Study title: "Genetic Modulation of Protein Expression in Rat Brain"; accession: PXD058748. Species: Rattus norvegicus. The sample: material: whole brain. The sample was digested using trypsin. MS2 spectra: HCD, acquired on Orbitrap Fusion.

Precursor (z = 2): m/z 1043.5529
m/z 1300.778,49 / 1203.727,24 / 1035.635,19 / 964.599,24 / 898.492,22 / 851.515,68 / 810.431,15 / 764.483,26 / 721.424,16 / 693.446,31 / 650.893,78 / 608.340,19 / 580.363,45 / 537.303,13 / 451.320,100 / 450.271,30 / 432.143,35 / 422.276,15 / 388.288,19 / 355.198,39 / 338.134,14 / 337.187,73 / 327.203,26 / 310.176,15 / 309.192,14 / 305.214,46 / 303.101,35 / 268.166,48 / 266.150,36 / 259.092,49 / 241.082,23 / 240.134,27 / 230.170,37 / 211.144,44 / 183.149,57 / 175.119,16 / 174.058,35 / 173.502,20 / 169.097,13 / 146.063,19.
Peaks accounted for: y1 at 451.320, y2 at 580.363, y3 at 693.446, y4 at 764.483, y5 at 851.515, y6 at 964.599, y7 at 1035.635, y9 at 1203.727, y10 at 1300.778, y10²⁺ at 650.893, b1 at 174.058, b2 at 303.101, b3 at 432.143, a1 at 146.063, int(PA) at 169.097, int(PL-CO) at 183.149, int(PL) at 211.144, int(PAA) at 240.134, int(EE-H2O) at 241.082, int(EE) at 259.092, int(PPA) at 266.150, int(PLG) at 268.166, int(PPAA) at 337.187, int(PLGS) at 355.198, int(PPAAL) at 450.271, int(PPAALS) at 537.303, tag ion at 305.214
Proposed peptide: [Acetyl]-MEEPLGSPPAALSALEK[TMTpro] [99%]
Modified residues: acetylation on the N-terminus and a TMTpro tag on K17
Molecular formula: C86[13C]7H153N19[15N]2O30S
Mass error: -3.6 ppm
Share of listed intensity explained: 81%
Cleavages seen: 12 of 16
Observed mass: 2085.091 Da
Order taken from the database: P4-S7, P9-A10